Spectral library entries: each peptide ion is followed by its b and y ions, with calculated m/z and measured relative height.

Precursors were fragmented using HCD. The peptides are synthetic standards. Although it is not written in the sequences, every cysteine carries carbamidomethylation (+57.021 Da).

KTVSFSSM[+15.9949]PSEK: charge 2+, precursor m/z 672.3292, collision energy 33
-----
147.11[15] (y1)
230.15[23] (b2)
276.16[10] (y2)
329.22[14] (b3)
363.19[8] (y3)
416.25[7] (b4)
460.24[100] (y4)
563.32[8] (b5)
599.28[1] (b11 2+)
607.28[8] (y5)
608.28[1] (y11 2+)
650.35[4] (b6)
694.31[14] (y6)
737.38[4] (b7)
781.34[31] (y7)
884.42[11] (b8)
928.41[24] (y8)
1015.44[54] (y9)
1068.50[1] (b10)
1114.51[35] (y10)
1197.55[10] (b11)
1215.56[27] (y11)
-----

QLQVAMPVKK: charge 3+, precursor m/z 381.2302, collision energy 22
-----
147.11[6] (y1)
236.17[27] (y4 2+)
242.15[4] (b2)
275.21[7] (y2)
301.69[8] (y5 2+)
337.21[16] (y6 2+)
370.21[6] (b3)
374.28[4] (y3)
386.74[20] (y7 2+)
450.77[8] (y8 2+)
469.28[12] (b4)
471.33[100] (y4)
540.31[21] (b5)
602.37[20] (y5)
671.35[2] (b6)
673.41[12] (y6)
772.47[3] (y7)
-----

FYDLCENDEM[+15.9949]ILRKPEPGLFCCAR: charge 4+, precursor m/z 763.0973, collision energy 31
-----
175.12[18] (y1)
311.14[42] (b2)
357.15[3] (y5 2+)
406.19[6] (y3)
426.17[100] (b3)
490.73[59] (y8 2+)
539.25[4] (b4)
566.22[20] (y4)
603.77[9] (y10 2+)
665.00[4] (y16 3+)
667.82[8] (y11 2+)
703.34[5] (y17 3+)
713.29[29] (y5)
741.36[11] (y18 3+)
745.87[28] (y12 2+)
784.37[14] (y19 3+)
802.41[31] (y13 2+)
826.37[13] (y6)
837.71[48] (y20 3+)
858.96[19] (y14 2+)
875.41[19] (y21 3+)
883.39[18] (y7)
913.75[30] (y22 3+)
932.47[12] (y15 2+)
968.10[8] (y23 3+)
980.44[81] (y8)
996.99[13] (y16 2+)
1054.51[14] (y17 2+)
1109.49[7] (y9)
1111.53[19] (y18 2+)
1112.51[20] (b18 2+)
1206.54[30] (y10)
1256.07[10] (y20 2+)
1334.63[5] (y11)
-----

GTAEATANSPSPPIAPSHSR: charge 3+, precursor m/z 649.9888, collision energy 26
-----
159.08[6] (b2)
230.11[3] (b3)
262.15[2] (y2)
292.15[6] (y5 2+)
327.67[4] (y6 2+)
359.16[9] (b4)
430.19[8] (b5)
432.74[5] (y8 2+)
481.26[100] (y9 2+)
524.78[4] (y10 2+)
531.24[5] (b6)
573.31[27] (y11 2+)
583.29[26] (y5)
602.28[5] (b7)
616.82[20] (y12 2+)
654.33[16] (y6)
673.84[24] (y13 2+)
709.36[31] (y14 2+)
716.32[3] (b8)
759.89[53] (y15 2+)
767.42[3] (y7)
795.41[45] (y16 2+)
803.35[6] (b9)
859.93[24] (y17 2+)
864.47[22] (y8)
887.42[3] (b19 2+)
895.45[24] (y18 2+)
961.52[19] (y9)
987.44[6] (b11)
1048.55[4] (y10)
1145.61[9] (y11)
-----

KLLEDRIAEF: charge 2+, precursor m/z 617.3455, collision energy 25
-----
242.19[20] (b2)
534.81[100] (b9 2+)
879.42[40] (y7)
992.50[100] (y8)
1105.59[60] (y9)
-----

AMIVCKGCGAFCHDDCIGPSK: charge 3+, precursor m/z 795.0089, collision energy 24
-----
203.08[40] (b2)
316.17[40] (b3)
388.22[20] (y4)
840.83[60] (y15 2+)
904.88[40] (y16 2+)
984.89[100] (y17 2+)
1034.43[80] (y18 2+)
1090.97[40] (y19 2+)
-----

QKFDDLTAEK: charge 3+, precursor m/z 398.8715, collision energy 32
-----
147.11[56] (y1)
224.62[8] (y4 2+)
257.16[3] (b2)
276.16[41] (y2)
317.65[2] (b5 2+)
347.19[62] (y3)
404.23[6] (b3)
448.24[100] (y4)
460.23[3] (b8 2+)
519.26[4] (b4)
533.77[4] (y9 2+)
561.32[11] (y5)
634.28[13] (b5)
676.35[5] (y6)
747.37[1] (b6)
791.38[7] (y7)
938.45[3] (y8)
-----